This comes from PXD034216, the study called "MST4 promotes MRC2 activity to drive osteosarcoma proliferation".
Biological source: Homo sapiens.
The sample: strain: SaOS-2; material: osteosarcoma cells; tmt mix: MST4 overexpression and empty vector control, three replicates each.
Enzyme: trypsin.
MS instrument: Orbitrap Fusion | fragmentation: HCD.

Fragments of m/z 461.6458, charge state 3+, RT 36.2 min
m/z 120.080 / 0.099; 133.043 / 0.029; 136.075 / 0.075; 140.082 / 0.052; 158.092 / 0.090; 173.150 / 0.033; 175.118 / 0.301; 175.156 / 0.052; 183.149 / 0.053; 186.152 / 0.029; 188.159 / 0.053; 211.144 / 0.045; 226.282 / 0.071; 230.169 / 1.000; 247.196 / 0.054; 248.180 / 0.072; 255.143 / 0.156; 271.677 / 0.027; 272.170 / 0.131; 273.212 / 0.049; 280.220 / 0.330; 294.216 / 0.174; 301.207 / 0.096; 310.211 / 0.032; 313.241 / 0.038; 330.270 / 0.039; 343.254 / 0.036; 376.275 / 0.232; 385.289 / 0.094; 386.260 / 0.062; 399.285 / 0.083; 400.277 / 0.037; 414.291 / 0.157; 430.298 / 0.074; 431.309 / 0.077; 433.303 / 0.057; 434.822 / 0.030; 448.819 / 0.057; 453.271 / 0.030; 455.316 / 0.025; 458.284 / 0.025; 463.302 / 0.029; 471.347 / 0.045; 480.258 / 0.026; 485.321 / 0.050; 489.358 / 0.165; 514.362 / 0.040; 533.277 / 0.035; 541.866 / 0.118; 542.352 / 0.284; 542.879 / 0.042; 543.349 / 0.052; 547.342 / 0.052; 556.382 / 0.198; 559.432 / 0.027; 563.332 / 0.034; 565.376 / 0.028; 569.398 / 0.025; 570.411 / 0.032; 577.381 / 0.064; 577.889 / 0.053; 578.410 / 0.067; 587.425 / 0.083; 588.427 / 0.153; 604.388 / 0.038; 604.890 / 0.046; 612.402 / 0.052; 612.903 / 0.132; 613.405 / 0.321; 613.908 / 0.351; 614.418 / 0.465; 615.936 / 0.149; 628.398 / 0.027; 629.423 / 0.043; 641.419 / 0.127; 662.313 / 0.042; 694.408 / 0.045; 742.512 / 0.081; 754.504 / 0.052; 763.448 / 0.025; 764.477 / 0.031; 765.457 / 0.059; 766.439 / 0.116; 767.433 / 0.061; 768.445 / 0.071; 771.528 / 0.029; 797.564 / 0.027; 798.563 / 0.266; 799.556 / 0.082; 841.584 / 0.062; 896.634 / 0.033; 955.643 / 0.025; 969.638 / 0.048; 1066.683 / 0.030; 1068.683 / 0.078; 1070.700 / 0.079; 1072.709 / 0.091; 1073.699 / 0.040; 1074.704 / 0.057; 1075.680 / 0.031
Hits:
  (tmt)-ALQVLK(tmt)PR - 99%
Chemical formula: C58[13C]8H117N15[15N]2O14 | Share of listed intensity explained: 34% | Bonds covered: 7 of 7 | Taxon: Homo sapiens | Neutral mass: 1381.916 Da | Order taken from the database: none
Marked peaks: 230.17: whole tag | 175.12: y1 | 542.35: b3 | 556.38: b6 2+ | 414.29: b2 | 255.14: y2-NH3 | 272.17: y2 | 641.42: b4 | 541.87: y7 2+ | 301.21: b1 | 158.09: y1-NH3 | 742.51: y4 | 841.58: y5 | 754.50: b5 | 612.40: y3-NH3 | 485.32: y6 2+ | 273.21: a1 | 969.64: y6 | 629.42: y3 | 514.36: a3